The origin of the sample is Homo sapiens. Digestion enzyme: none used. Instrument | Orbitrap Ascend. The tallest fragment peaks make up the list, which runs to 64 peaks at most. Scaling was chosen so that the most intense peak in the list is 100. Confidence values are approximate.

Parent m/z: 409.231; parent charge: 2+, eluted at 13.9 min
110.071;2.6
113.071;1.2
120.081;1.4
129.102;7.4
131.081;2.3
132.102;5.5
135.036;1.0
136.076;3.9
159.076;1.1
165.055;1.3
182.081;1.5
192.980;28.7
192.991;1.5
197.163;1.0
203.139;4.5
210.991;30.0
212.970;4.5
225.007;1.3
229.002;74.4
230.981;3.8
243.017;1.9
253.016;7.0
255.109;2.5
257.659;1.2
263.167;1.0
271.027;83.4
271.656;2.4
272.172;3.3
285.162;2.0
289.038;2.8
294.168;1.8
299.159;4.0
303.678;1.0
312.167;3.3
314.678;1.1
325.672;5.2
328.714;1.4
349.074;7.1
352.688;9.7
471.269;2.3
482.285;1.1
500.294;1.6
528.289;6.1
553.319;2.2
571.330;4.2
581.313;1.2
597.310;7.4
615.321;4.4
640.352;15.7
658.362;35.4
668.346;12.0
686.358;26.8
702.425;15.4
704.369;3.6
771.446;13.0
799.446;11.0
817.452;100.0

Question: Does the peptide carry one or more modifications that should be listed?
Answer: Negative.

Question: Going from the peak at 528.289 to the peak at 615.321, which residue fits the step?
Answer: It works out to 87.032, which fits serine (S) (residue mass 87.032).

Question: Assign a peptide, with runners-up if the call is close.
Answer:
- DRKAGSAL | 99%

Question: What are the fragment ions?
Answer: 817.452 [prec], 658.362 [a7], 686.358 [b7], 702.425 [y7], 668.346 [b7-18], 597.310 [b6-18], 528.289 [b5], 132.102 [y1], 203.139 [y2], 615.321 [b6], 299.159 [b6-18^2+], 255.109 [b2-17], 471.269 [b4], 500.294 [a5]

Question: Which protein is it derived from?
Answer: Protein transport protein Sec16A (SEC16A, O15027), residues 944 to 951.

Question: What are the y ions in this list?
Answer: y1, y2 and y7.

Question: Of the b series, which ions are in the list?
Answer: b4, b5, b6 and b7.